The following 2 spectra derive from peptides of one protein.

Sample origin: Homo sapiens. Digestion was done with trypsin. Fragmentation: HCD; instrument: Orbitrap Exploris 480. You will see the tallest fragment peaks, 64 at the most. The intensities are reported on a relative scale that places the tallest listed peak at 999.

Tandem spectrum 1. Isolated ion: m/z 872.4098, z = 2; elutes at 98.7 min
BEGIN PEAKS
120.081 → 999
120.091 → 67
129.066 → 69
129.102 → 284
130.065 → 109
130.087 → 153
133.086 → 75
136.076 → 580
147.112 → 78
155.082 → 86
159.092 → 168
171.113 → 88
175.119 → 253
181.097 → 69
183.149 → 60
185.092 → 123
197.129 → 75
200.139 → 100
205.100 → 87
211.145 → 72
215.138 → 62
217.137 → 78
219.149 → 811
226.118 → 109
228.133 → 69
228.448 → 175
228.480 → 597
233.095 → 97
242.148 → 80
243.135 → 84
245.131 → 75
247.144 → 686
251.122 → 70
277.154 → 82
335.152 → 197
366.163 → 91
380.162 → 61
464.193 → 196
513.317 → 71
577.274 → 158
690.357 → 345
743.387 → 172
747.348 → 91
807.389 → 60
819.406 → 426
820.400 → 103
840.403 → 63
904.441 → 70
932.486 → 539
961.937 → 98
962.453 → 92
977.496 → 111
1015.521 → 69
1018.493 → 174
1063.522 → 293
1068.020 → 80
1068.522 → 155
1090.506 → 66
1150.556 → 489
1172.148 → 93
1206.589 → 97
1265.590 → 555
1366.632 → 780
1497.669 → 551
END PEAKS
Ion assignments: 175.12 is y1 | 335.15 is y3 | 464.19 is y4 | 577.27 is y5 | 690.36 is y6 | 819.41 is y7 | 932.49 is y8 | 1063.52 is y9 | 1150.56 is y10 | 1265.59 is y11 | 1366.63 is y12 | 1497.67 is y13 | 247.14 is b2 | 219.15 is a2 | 205.10 is int MT-CO | 215.14 is int LE-CO | 217.14 is int ML-CO | 233.10 is int MT | 243.14 is int LE | 245.13 is int ML | 380.16 is int FMT | 120.08 is imm. F
Rank 1: VFMTDSMLELLECGR (near certain)

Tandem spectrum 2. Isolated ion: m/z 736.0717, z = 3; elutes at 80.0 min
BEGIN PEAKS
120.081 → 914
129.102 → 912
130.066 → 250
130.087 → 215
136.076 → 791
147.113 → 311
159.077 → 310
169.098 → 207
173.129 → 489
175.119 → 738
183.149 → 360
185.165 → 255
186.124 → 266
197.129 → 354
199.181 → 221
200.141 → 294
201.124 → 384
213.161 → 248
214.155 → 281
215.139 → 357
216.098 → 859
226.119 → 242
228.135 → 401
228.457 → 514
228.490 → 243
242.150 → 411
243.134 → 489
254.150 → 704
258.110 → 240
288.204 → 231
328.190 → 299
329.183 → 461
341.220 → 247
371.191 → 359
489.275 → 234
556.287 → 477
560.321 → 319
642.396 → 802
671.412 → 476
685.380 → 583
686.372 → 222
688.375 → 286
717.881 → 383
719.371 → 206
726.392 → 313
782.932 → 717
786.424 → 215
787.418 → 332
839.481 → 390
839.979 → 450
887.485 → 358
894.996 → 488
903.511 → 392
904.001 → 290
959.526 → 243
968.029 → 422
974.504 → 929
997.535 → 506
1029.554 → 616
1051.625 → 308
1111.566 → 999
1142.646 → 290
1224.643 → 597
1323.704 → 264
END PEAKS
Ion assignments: 175.12 is y1 | 288.20 is y2 | 685.38 is y5 | 786.42 is y6 | 887.49 is y7 | 974.50 is y8 | 1111.57 is y9 | 556.29 is y9^2 | 1224.64 is y10 | 1323.70 is y11 | 726.39 is y12^2 | 782.93 is y13^2 | 839.48 is y14^2 | 903.51 is y15^2 | 968.03 is y16^2 | 159.08 is b2 | 717.88 is y12-NH3^2 | 895.00 is y15-NH3^2 | 959.53 is y16-NH3^2 | 254.15 is b3-H2O | 341.22 is int LQV | 371.19 is int LEQ | 136.08 is imm. Y | 839.98 is y14^2+i
Rank 1: ASLEQLLQVLHSTTPHYIR (near certain)

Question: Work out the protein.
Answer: Unconventional myosin-XIX (MYO19, Q96H55).

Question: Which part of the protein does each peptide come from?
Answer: ASLEQLLQVLHSTTPHYIR (600-618), VFMTDSMLELLECGR (743-757).

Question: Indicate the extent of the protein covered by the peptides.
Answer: Coverage 4% (34/970 residues).